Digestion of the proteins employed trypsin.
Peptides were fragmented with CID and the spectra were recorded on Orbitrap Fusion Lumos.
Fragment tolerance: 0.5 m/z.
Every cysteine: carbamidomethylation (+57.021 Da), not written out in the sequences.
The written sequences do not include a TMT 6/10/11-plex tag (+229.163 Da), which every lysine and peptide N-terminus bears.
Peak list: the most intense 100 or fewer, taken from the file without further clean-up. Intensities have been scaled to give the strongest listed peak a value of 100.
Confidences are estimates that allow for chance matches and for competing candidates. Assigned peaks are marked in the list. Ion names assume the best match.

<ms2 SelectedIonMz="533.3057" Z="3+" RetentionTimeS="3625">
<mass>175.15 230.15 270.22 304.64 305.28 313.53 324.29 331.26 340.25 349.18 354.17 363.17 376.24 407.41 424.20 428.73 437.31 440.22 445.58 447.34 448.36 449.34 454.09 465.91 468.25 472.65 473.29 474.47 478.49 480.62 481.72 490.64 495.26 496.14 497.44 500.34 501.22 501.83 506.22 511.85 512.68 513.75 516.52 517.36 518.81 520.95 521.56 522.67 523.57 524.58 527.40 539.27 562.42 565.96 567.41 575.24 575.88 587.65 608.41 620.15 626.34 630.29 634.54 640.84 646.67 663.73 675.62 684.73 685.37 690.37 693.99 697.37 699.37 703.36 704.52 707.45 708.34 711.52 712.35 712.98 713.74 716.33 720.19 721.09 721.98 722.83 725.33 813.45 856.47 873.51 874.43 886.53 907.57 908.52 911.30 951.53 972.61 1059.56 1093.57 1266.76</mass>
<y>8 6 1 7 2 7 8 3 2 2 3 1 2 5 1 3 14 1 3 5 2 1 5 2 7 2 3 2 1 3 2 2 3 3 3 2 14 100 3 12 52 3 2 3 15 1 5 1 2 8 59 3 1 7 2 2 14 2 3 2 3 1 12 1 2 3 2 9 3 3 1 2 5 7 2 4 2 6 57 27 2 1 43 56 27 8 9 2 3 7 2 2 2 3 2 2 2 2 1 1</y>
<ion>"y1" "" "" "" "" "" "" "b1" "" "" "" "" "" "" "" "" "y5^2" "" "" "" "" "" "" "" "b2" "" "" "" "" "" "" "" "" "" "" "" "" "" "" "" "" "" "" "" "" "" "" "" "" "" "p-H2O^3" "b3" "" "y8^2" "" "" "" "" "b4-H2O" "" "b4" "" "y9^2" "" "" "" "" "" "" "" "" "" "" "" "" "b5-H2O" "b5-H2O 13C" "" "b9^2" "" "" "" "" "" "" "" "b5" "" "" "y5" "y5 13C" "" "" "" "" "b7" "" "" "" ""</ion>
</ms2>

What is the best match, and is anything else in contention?
THASVPEKDR
Estimated confidence: 99%

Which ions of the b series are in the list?
b1, b2, b3, b4, b5, b7 and b9.

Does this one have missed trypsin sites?
The missed-cleavage count is 1, with no cut after K8.